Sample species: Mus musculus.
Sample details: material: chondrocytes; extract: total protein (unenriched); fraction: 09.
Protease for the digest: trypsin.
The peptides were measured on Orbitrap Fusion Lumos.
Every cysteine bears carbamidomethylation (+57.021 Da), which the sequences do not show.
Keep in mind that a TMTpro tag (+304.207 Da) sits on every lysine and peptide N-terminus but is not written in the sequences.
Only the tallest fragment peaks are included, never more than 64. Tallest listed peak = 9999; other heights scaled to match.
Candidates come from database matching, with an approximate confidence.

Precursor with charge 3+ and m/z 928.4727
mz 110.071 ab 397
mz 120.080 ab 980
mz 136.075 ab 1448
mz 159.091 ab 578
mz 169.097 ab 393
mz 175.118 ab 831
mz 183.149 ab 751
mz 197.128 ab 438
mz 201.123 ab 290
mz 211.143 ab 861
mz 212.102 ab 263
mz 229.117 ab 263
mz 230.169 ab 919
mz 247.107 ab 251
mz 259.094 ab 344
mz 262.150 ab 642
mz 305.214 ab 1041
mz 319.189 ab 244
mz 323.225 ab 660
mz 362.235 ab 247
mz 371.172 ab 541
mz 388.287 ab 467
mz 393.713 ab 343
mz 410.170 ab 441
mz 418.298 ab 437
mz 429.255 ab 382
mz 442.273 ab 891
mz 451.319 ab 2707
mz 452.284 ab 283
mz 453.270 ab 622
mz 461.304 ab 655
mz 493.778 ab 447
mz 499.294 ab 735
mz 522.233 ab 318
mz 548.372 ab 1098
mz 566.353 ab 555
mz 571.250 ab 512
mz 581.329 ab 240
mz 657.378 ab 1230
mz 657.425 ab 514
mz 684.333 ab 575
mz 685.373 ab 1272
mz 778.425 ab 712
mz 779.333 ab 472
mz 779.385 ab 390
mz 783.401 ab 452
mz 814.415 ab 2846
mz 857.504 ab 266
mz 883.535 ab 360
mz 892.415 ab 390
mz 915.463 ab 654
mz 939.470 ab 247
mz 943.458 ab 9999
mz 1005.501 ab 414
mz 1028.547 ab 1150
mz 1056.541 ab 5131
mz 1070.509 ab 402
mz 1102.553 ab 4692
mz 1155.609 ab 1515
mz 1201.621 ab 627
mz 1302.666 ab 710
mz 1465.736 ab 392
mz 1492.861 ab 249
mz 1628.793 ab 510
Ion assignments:
* 943.458 = b5
* 1056.541 = b6
* 1102.553 = y9
* 814.415 = b4
* 1155.609 = b7
* 136.075 = immonium Y
* 685.373 = b3
* 657.378 = a3
* 1028.547 = a6
* 305.214 = whole tag
* 442.273 = b1
* 211.143 = int PL
* 175.118 = y1
* 183.149 = int PL-CO
* 499.294 = b2
* 1302.666 = y11
* 915.463 = a5
* 262.150 = y2
* 1201.621 = y10
* 159.091 = immonium W
* 1628.793 = y13
* 779.333 = y6
* 197.128 = int VP
* 1005.501 = y8
* 110.071 = immonium H
* 1465.736 = y12
* 892.415 = y7
* 259.094 = int EE
* 522.233 = y4
* 201.123 = int TV
* 452.284 = int PLIQ
* 581.329 = int PLIQE
Hits: {"HGWEELVYYTVPLIQEMESR": "secure"}
Calculated monoisotopic mass: 2782.3961 Da
Intensity explained: 71%
Backbone bonds with an ion: 17 of 19
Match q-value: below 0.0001
From protein: Protein NipSnap homolog 2 (Nipsnap2, O55126)
Location: 251-270
Order taken from the database: Q15-E16, M17-E18